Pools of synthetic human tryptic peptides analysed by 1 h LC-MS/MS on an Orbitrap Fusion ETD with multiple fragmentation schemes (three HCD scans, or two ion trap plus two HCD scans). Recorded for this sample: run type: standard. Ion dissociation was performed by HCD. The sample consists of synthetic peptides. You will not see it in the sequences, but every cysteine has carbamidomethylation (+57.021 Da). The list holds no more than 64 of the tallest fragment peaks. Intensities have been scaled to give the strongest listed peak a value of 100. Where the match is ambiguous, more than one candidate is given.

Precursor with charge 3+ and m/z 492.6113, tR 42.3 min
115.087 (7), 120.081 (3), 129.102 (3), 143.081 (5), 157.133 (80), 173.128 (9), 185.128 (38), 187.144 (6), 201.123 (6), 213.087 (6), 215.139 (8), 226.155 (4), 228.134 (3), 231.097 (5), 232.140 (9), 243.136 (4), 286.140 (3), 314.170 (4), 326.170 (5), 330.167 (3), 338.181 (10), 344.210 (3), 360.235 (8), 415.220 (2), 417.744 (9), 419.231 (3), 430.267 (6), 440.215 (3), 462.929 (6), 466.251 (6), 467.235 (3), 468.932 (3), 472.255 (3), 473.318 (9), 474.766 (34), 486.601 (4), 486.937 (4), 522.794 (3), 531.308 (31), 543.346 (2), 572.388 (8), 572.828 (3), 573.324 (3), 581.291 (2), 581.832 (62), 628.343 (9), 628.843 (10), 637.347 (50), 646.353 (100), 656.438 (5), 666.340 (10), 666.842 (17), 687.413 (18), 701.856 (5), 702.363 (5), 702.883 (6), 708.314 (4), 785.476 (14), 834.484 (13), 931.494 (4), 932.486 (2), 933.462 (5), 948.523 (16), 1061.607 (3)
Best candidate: ALETLNFDVIKGR
Posterior probability: 0.99
Modified residues: none; Formula: C66H110N18O20; Monoisotopic mass: 1474.8144 Da; Error: -1.6 ppm; Intensity explained: 75%; Bond coverage: 11 of 12; Order not fixed by the main ion series: G12-R13
Marked peaks:
115.087 7 none
120.081 3 imm F
129.102 3 none
143.081 5 none
157.133 80 a2
173.128 9 none
185.128 38 b2
187.144 6 int. TL-CO
201.123 6 none
213.087 6 int. ET-H2O
215.139 8 int. TL
226.155 4 none
228.134 3 int. LN
231.097 5 int. ET
232.140 9 y2
243.136 4 none
286.140 3 none
314.170 4 b3
326.170 5 none
330.167 3 none
338.181 10 none
344.210 3 y6(2+)
360.235 8 y3
415.220 2 b4
417.744 9 y7(2+)
419.231 3 none
430.267 6 none
440.215 3 none
462.929 6 none
466.251 6 y8-NH3(2+)
467.235 3 none
468.932 3 y12(3+)
472.255 3 none
473.318 9 y4
474.766 34 y8(2+)
486.601 4 none
486.937 4 precursor-NH3(3+)
522.794 3 y9-NH3(2+)
531.308 31 y9(2+)
543.346 2 none
572.388 8 y5
572.828 3 y10-H2O(2+)
573.324 3 y10-NH3(2+)
581.291 2 none
581.832 62 y10(2+)
628.343 9 none
628.843 10 none
637.347 50 y11-H2O(2+)
646.353 100 y11(2+)
656.438 5 none
666.340 10 none
666.842 17 none
687.413 18 y6
701.856 5 none
702.363 5 none
702.883 6 none
708.314 4 none
785.476 14 none
834.484 13 y7
931.494 4 y8-NH3
932.486 2 none
933.462 5 none
948.523 16 y8
1061.607 3 y9